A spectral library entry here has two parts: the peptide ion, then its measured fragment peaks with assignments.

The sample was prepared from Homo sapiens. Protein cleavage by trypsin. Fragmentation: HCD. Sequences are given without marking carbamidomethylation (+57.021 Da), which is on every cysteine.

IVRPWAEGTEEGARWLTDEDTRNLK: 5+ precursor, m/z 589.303
(102.055 : 0.592)[Imm-E] (120.081 : 0.375) (129.103 : 0.394)[y1-H2O] (130.065 : 0.522) (130.087 : 0.264)[y1-NH3] (136.076 : 0.165)
(147.113 : 0.411)[y1] (159.077 : 0.119)[internal GT] (159.092 : 0.182)[Imm-W] (185.165 : 0.530)[a2] (201.088 : 0.113)[internal AE] (213.160 : 0.161)[b2]
(231.097 : 0.109)[internal TE] (270.108 : 0.111) (312.703 : 0.280) (316.198 : 0.861)[y5 2+] (348.224 : 0.136) (362.219 : 0.230)[b6 2+]
(369.261 : 0.197)[b3] (426.740 : 0.107)[b7 2+] (438.234 : 0.309)[y7 2+] (546.268 : 0.122)[y9 2+] (558.956 : 0.258)[y14 3+] (572.274 : 0.136)
(578.278 : 0.436) (594.374 : 0.222) (601.972 : 0.401)[y15 3+] (618.813 : 0.226) (631.389 : 0.189)[y5] (638.985 : 0.170)
(644.988 : 0.260)[y16 3+] (645.322 : 0.338)[y16 3+ isotope] (652.393 : 0.326)[b5] (678.671 : 0.223)[y17 3+] (678.836 : 0.249) (678.984 : 0.208)
(679.104 : 0.198) (679.575 : 0.125) (683.338 : 0.547) (683.587 : 0.729) (683.837 : 0.625) (691.670 : 0.211)
(695.439 : 0.181)[a6] (697.676 : 0.721)[y18 3+] (703.602 : 0.230) (703.853 : 0.445) (704.104 : 0.230) (708.104 : 0.694)
(708.355 : 1.000) (708.605 : 0.881) (723.433 : 0.606)[b6] (734.685 : 0.244) (739.387 : 0.118) (740.691 : 0.241)[y19 3+]
(764.364 : 0.160)[y20 3+] (837.934 : 0.309)[y14 2+] (852.469 : 0.160)[b7] (862.412 : 0.114) (893.936 : 0.113)[y15-NH3 2+] (902.453 : 0.221)[y15 2+]
(966.974 : 0.154)[y16 2+] (990.480 : 0.108)[y8] (1046.501 : 0.112) (1091.529 : 0.166)[y9]
Confidence: high, 99%

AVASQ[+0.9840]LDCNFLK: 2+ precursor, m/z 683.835
(187.144 : 0.464) (197.128 : 0.079) (215.139 : 0.346)[internal Q[+0.9840]L-CO] (216.097 : 0.041) (217.081 : 0.103)[internal SQ[+0.9840]] (228.098 : 0.046)
(233.165 : 0.522)[internal FL-CO] (241.082 : 0.040) (242.150 : 0.211)[b3] (243.133 : 0.041)[internal Q[+0.9840]L] (260.197 : 0.208)[y2] (261.160 : 0.184)[internal FL]
(270.108 : 0.119) (287.134 : 0.044) (298.176 : 0.178) (311.171 : 0.045)[b4-H2O] (316.186 : 0.092) (369.140 : 0.081)
(407.266 : 0.133)[y3] (411.257 : 0.097) (417.247 : 0.076) (440.216 : 0.037)[b5-H2O] (476.272 : 0.123) (510.744 : 0.039)[y8-H2O 2+]
(521.305 : 0.042)[y4] (532.274 : 0.049) (589.352 : 0.042) (589.777 : 0.047)[y10-H2O 2+] (647.302 : 0.159) (681.336 : 0.221)[y5]
(719.402 : 0.042) (723.367 : 0.100) (774.404 : 0.076) (778.340 : 0.455) (796.364 : 0.379)[y6] (797.353 : 0.428)
(830.428 : 0.050) (838.396 : 0.262) (847.461 : 0.090) (873.461 : 0.104) (891.424 : 0.145) (909.447 : 0.511)[y7]
(910.438 : 0.543) (924.400 : 0.112) (937.476 : 0.207) (975.498 : 0.090) (976.502 : 0.201) (986.547 : 0.044)
(1006.447 : 0.213) (1020.485 : 0.048)[y8-H2O] (1021.467 : 0.117)[y8-NH3] (1038.487 : 0.313)[y8] (1050.543 : 0.122) (1087.560 : 0.125)
(1104.537 : 0.137) (1105.545 : 0.454) (1107.531 : 0.092) (1121.475 : 0.108) (1125.522 : 0.878)[y9] (1151.591 : 0.122)
(1178.547 : 0.081)[y10-H2O] (1179.540 : 0.088)[y10-NH3] (1196.559 : 1.000)[y10] (1218.632 : 0.042)
Confidence: high, 99%

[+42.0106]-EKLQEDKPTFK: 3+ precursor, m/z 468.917
(101.071 : 0.093)[Imm-Q] (102.055 : 0.151)[Imm-E] (110.071 : 0.120) (120.081 : 0.297)[Imm-F] (126.091 : 0.061) (129.102 : 1.000)[y1-H2O]
(130.086 : 0.349)[y1-NH3] (136.075 : 0.209) (143.118 : 0.166) (144.066 : 0.122)[a1] (147.113 : 0.479)[y1] (171.112 : 0.337)
(171.150 : 0.106) (175.120 : 0.133) (199.108 : 0.118) (226.119 : 0.141) (236.139 : 0.217) (242.150 : 0.079)
(244.130 : 0.060) (246.646 : 0.140)[y4 2+] (249.161 : 0.147) (264.133 : 0.214) (282.144 : 0.249)[b2-H2O] (294.181 : 0.250)[y2]
(316.640 : 0.058) (318.006 : 0.057) (395.233 : 0.175)[y3] (403.196 : 0.056) (413.246 : 0.116)[b3] (428.237 : 0.057)
(450.909 : 0.056) (451.237 : 0.120) (456.912 : 0.306) (459.745 : 0.056) (460.240 : 0.200) (462.914 : 0.455)[precursor-H2O 3+]
(474.279 : 0.086)[y4-H2O] (487.759 : 0.116)[y8-H2O 2+] (488.243 : 0.195)[y8-NH3 2+] (488.751 : 0.146) (492.280 : 0.658)[y4] (493.292 : 0.125)
(496.765 : 0.118)[y8 2+] (541.301 : 0.109)[b4] (553.297 : 0.471)[y9 2+] (553.805 : 0.105) (576.306 : 0.082) (601.837 : 0.080)
(620.383 : 0.083)[y5] (645.342 : 0.306) (645.845 : 0.599) (661.360 : 0.192) (694.452 : 0.062) (735.422 : 0.104)
(739.386 : 0.089) (761.433 : 0.094) (766.355 : 0.073) (767.384 : 0.088) (824.446 : 0.116) (845.121 : 0.059)
(864.470 : 0.168) (972.696 : 0.076) (992.518 : 0.068)[y8] (1113.570 : 0.080)
Confidence: high, 99%

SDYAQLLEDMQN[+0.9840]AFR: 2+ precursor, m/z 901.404
(182.081 : 0.091) (185.165 : 0.106) (187.144 : 0.081) (200.103 : 0.069)[internal AQ] (201.122 : 0.068) (213.160 : 0.125)
(215.140 : 0.068)[internal LE-CO] (235.108 : 0.073)[internal YA] (242.149 : 0.057)[internal QL] (243.133 : 0.066)[internal LE] (256.165 : 0.063) (269.114 : 0.086)
(287.098 : 0.081) (294.180 : 0.069) (313.188 : 0.078)[internal AQL] (314.098 : 0.046) (322.187 : 0.083)[y2] (355.235 : 0.063)[internal QLL]
(363.166 : 0.179)[internal YAQ] (366.130 : 0.421)[b3] (393.224 : 0.185)[y3] (419.157 : 0.060)[b4-H2O] (437.167 : 0.245)[b4] (454.265 : 0.065)
(508.252 : 0.139)[y4] (547.223 : 0.053) (549.226 : 0.047) (560.814 : 0.089) (565.226 : 0.148)[b5] (633.286 : 0.065)
(636.318 : 0.093) (660.299 : 0.091)[b6-H2O] (661.291 : 0.060) (678.306 : 0.181)[b6] (738.402 : 0.052) (756.422 : 0.096)
(757.410 : 0.049) (767.346 : 0.309)[y6] (791.396 : 0.051)[b7] (880.442 : 0.047) (882.374 : 0.387)[y7] (892.507 : 0.087)
(964.435 : 0.092) (993.414 : 0.060)[y8-H2O] (994.401 : 0.048)[y8-NH3] (1011.419 : 0.803)[y8] (1025.526 : 0.051) (1124.504 : 1.000)[y9]
(1179.528 : 0.063) (1180.530 : 0.083) (1237.588 : 0.655)[y10] (1250.560 : 0.065) (1251.586 : 0.072) (1261.697 : 0.051)
(1266.630 : 0.052) (1302.736 : 0.058) (1303.739 : 0.068) (1348.624 : 0.142)[y11-NH3] (1365.650 : 0.176)[y11] (1379.613 : 0.061)
(1380.644 : 0.051) (1415.815 : 0.054) (1416.850 : 0.085) (1436.678 : 0.110)[y12]
Confidence: high, 98%

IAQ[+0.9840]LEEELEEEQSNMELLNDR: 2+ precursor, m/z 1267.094
(185.128 : 0.135)[b2] (243.134 : 0.240)[internal Q[+0.9840]L] (244.165 : 0.137) (259.092 : 0.120)[internal EE] (290.146 : 0.272)[y2] (313.186 : 0.327)
(314.171 : 0.361)[b3] (342.130 : 0.108) (354.165 : 0.102)[internal Q[+0.9840]LE-H2O] (372.178 : 0.154)[internal Q[+0.9840]LE] (404.190 : 0.915)[y3] (425.202 : 0.105)
(443.212 : 0.171)[internal AQ[+0.9840]LE] (483.209 : 0.324) (517.273 : 0.849)[y4] (556.297 : 0.319)[b5] (572.256 : 0.264) (614.304 : 0.112)
(630.266 : 0.159) (630.356 : 0.896)[y5] (667.329 : 0.148)[b6-H2O] (684.366 : 0.120) (685.342 : 0.288)[b6] (701.295 : 0.349)
(743.339 : 0.135) (759.402 : 0.715)[y6] (795.387 : 0.106) (796.385 : 0.133)[b7-H2O] (813.394 : 0.333) (814.385 : 0.636)[b7]
(890.437 : 0.565)[y7] (927.472 : 0.316)[b8] (928.460 : 0.153) (942.442 : 0.108) (943.424 : 0.152) (1004.478 : 0.505)[y8]
(1042.472 : 0.097) (1056.503 : 0.412)[b9] (1082.469 : 0.111) (1091.511 : 0.903)[y9] (1137.647 : 0.318) (1167.546 : 0.134)[b10-H2O]
(1185.551 : 0.334)[b10] (1186.534 : 0.121) (1202.548 : 0.125)[y10-NH3] (1219.579 : 0.697)[y10] (1314.582 : 0.125)[b11] (1348.625 : 0.879)[y11]
(1349.610 : 0.677) (1350.630 : 0.129) (1459.648 : 0.132)[y12-H2O] (1460.645 : 0.137)[y12-NH3] (1477.651 : 0.977)[y12] (1588.704 : 0.149)[y13-H2O]
(1589.694 : 0.359)[y13-NH3] (1606.716 : 0.929)[y13] (1607.690 : 1.000) (1608.715 : 0.294) (1719.775 : 0.772)[y14] (1830.863 : 0.123)
(1848.846 : 0.367)[y15] (1977.879 : 0.169)[y16] (1978.871 : 0.381)[y16 isotope] (2106.889 : 0.145)[y17]
Confidence: high, 99%